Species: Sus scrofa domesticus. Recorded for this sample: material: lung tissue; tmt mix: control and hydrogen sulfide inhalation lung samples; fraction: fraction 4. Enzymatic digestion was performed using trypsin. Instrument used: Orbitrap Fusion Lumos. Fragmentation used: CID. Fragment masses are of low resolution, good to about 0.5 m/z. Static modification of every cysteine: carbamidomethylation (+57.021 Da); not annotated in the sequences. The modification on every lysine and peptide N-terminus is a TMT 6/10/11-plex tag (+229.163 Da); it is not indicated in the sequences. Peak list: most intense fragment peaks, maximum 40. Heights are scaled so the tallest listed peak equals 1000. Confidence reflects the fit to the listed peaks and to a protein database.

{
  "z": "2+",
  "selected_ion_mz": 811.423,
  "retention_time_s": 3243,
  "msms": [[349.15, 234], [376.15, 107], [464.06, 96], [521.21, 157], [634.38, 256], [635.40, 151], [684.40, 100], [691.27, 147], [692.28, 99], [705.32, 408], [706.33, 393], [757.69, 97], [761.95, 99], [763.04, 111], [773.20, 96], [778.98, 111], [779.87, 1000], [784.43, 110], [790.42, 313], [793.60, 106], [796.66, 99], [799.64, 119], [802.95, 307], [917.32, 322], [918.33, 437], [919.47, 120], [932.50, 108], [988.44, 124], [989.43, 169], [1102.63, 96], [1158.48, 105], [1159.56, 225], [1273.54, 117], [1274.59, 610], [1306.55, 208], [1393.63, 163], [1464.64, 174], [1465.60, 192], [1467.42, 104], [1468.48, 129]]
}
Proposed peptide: SFGLAPENLDSSR (secure, 99%)
Mods: only the fixed ones
Molecular formula: C67[13C]4H113N18[15N]O24
Bonds covered: 7 of 12
Precursor neutral mass: 1620.831 Da
Residues the ladder does not order: S1-F2, P6-E7, N8-L9, S11-R13
Fragment assignments: y(3) 349.15, y(4) 464.06, b(3) 521.21, b(4) 634.38, y(6) 691.27, b(5) 705.32, b(6)-H2O 784.43, y(8) 917.32, y(9) 988.44, y(11) 1158.48, b(10) 1273.54